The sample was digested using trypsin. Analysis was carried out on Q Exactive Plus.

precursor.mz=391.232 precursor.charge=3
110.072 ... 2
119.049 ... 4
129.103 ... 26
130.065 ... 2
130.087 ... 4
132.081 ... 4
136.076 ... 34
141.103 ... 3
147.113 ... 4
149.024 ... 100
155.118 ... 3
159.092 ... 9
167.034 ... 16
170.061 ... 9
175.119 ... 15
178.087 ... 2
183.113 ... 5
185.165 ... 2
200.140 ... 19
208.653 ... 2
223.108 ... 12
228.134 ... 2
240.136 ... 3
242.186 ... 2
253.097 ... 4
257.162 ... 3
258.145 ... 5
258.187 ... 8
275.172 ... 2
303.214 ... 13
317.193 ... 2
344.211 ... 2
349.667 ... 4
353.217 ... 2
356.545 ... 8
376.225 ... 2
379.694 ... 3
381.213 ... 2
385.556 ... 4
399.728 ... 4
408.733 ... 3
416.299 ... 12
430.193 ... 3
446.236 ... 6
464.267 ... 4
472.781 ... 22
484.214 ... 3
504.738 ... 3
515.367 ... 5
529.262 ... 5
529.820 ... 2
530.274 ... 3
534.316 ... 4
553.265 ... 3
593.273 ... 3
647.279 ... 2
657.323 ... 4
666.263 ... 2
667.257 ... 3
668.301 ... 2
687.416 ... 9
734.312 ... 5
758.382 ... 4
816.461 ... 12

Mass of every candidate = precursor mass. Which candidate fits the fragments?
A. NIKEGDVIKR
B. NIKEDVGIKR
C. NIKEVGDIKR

A - NIKEGDVIKR.

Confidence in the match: confident
Assignments:
- y8²⁺, 472.781
- a2, 200.140
- y1, 175.119
- y2, 303.214
- y3, 416.299
- y7, 816.461
- y6, 687.416
- y4²⁺, 258.187
- y4, 515.367
- b6, 657.323
- y7-H2O²⁺, 399.728
- y8-NH3²⁺, 464.267
- precursor-NH3³⁺, 385.556
- y7²⁺, 408.733
- internal KEGD, 430.193
- y9³⁺, 353.217
- y3²⁺, 208.653
- y6²⁺, 344.211
- b2, 228.134